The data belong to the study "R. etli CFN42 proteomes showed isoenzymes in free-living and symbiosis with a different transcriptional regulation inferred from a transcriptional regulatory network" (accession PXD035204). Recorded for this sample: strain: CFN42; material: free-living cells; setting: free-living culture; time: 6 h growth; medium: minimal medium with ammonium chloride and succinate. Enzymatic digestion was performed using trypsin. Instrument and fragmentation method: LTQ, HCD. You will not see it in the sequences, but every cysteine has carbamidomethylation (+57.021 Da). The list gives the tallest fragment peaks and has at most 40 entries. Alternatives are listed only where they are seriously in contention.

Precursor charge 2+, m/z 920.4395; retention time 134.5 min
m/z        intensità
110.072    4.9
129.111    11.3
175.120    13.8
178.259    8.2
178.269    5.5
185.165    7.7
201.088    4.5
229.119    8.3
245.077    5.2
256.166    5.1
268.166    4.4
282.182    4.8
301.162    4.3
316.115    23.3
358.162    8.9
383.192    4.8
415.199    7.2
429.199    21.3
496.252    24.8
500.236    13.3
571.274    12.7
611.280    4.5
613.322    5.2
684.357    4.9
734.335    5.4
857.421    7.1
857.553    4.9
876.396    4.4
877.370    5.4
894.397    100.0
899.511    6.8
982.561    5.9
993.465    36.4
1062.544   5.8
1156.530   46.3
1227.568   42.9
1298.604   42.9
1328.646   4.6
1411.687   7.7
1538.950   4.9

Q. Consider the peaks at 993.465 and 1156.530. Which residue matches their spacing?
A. For a gap of 163.065, the match is tyrosine (Y), with residue mass 163.063.

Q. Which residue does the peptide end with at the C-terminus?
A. R = arginine.

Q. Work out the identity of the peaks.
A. 175.120 = y1, 201.088 = int EA, 229.119 = b2, 245.077 = int DE, 256.166 = int ALA, 316.115 = int DEA, 358.162 = b3, 383.192 = int VPGE, 429.199 = b4, 496.252 = y4, 611.280 = y5, 613.322 = b6, 684.357 = b7, 877.370 = y8-NH3, 894.397 = y8, 993.465 = y9, 1156.530 = y10, 1227.568 = y11, 1298.604 = y12, 1411.687 = y13

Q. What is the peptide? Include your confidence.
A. IDEALAAYVPGEDGYTR
Chance of being right: 99%
Lower-ranked matches: none found

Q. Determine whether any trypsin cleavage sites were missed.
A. It has none.

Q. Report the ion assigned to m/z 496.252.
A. The ion y4 accounts for m/z 496.252: the last 4 residues (GYTR), charge 1+.